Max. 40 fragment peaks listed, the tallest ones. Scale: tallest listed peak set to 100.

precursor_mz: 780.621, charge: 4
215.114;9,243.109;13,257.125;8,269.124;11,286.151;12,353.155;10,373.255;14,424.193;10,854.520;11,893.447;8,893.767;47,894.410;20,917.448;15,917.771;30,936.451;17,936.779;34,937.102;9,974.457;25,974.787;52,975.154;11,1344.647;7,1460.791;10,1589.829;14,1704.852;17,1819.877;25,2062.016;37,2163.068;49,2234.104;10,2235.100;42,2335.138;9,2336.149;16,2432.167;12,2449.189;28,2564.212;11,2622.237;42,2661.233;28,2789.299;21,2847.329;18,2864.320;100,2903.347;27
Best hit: AGAGGGAGGDNTATNKDDENYISEPIRDVVR (highly likely, 90%)
Mods: none
Calculated monoisotopic mass: 3118.4552 Da
Share of listed intensity explained: 43%
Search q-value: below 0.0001
From protein: non-specific serine/threonine protein kinase (SMACR_00346, A0A8S8ZB19)
Species: Sordaria macrospora
Observed mass: 3118.455 Da
Order not fixed by the main ion series: A1-G4, G5-G9, N15-K16, N20-E24, P25-D28, V29-R31
Peaks accounted for:
215.114;9 unassigned,243.109;13 int GAGG,257.125;8 b4,269.124;11 unassigned,286.151;12 unassigned,353.155;10 b6-H2O,373.255;14 y3,424.193;10 b7-H2O,854.520;11 y7,893.447;8 unassigned,893.767;47 unassigned,894.410;20 unassigned,917.448;15 unassigned,917.771;30 unassigned,936.451;17 unassigned,936.779;34 unassigned,937.102;9 unassigned,974.457;25 unassigned,974.787;52 unassigned,975.154;11 unassigned,1344.647;7 unassigned,1460.791;10 y12,1589.829;14 y13,1704.852;17 y14,1819.877;25 y15,2062.016;37 y17,2163.068;49 y18,2234.104;10 y19,2235.100;42 unassigned,2335.138;9 y20,2336.149;16 y20 iso1,2432.167;12 y21-NH3,2449.189;28 y21,2564.212;11 y22,2622.237;42 unassigned,2661.233;28 y24-NH3,2789.299;21 y26-NH3,2847.329;18 unassigned,2864.320;100 unassigned,2903.347;27 y28-NH3

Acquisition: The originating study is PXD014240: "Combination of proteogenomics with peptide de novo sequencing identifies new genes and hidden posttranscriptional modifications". Species: Sordaria macrospora. Sample conditions: strain: R19027 (wild type); genotype: wild type; genome: PRJNA391581; material: mycelium; time: 7 days; medium: BMM liquid medium; method: trypsin digestion, pH 8. Digestion enzyme: trypsin.